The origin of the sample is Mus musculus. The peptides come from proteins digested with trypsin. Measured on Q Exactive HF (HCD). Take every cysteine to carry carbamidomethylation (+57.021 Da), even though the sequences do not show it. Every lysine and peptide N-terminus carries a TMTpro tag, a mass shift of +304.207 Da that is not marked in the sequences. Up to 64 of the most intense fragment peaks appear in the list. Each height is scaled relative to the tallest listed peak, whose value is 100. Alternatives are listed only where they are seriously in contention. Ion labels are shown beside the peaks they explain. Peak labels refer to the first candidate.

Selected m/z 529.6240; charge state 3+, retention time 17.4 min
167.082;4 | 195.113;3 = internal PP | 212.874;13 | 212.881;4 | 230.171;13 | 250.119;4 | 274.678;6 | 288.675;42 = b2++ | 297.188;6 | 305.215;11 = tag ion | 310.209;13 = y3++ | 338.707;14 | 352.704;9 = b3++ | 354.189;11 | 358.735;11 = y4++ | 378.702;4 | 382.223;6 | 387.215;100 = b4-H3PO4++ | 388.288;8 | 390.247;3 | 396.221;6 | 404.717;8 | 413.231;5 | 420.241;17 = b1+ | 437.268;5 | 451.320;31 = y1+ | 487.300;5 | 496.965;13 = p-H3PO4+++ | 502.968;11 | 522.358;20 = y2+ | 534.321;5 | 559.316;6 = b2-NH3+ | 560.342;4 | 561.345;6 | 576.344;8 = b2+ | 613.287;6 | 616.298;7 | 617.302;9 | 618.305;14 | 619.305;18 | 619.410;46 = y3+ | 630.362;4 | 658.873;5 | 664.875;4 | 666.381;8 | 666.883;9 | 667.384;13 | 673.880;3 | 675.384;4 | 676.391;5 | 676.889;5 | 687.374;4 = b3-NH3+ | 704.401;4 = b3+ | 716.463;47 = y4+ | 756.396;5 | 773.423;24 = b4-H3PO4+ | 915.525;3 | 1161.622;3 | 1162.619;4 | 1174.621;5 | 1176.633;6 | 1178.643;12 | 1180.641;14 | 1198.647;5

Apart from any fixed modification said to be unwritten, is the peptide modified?
Yes, this peptide carries phosphorylation on S4.

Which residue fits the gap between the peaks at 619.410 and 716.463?
It works out to 97.053, which fits proline (P) (residue mass 97.053).

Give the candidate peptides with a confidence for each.
1. DRQS[+79.9663]PPAK (confidence 99%)

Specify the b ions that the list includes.
b1, b2 and b3.